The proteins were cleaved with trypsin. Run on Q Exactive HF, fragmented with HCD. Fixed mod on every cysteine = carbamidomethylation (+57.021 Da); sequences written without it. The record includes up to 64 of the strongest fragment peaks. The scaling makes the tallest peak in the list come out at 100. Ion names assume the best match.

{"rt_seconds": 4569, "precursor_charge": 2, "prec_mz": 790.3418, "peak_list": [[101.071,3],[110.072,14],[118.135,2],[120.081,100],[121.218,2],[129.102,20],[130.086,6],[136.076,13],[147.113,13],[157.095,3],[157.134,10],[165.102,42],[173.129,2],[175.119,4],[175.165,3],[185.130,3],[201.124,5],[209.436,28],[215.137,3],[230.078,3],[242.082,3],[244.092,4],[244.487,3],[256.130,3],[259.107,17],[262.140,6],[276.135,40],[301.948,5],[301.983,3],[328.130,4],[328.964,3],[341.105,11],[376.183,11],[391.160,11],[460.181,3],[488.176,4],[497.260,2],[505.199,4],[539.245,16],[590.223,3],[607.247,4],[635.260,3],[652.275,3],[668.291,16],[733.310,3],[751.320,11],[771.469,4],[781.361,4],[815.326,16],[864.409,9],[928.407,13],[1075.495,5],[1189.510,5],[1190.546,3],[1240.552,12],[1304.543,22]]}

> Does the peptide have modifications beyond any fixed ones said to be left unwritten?
Reportable modification: yes; oxidation on M7.

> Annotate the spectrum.
m/z 120.081: F immonium
m/z 276.135: b2
m/z 1304.543: y10
m/z 129.102: y1-H2O
m/z 259.107: b2-NH3
m/z 539.245: y4
m/z 815.326: y6
m/z 668.291: y5
m/z 928.407: y7
m/z 136.076: Y immonium
m/z 147.113: y1
m/z 1240.552: y10-CH4SO
m/z 376.183: y3
m/z 391.160: b3
m/z 751.320: y6-CH4SO
m/z 864.409: y7-CH4SO
m/z 130.086: y1-NH3
m/z 262.140: y2
m/z 1189.510: y9
m/z 488.176: b4-NH3
m/z 505.199: b4
m/z 244.092: int(QD)
m/z 230.078: int(DN)
m/z 101.071: Q immonium
m/z 652.275: b5

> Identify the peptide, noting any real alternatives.
FQDNFLM[+15.9949]EYNDK - almost certain, 99%

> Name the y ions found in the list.
y1, y2, y3, y4, y5, y6, y7, y9 and y10.

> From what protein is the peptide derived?
COP9 signalosome complex subunit 6a (CSN6A, Q8W206), residues 266 to 277.

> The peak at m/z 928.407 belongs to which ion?
What appears at m/z 928.407 is y7, namely the last 7 residues (LMEYNDK), charge 1+.

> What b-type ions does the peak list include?
b2, b3, b4 and b5.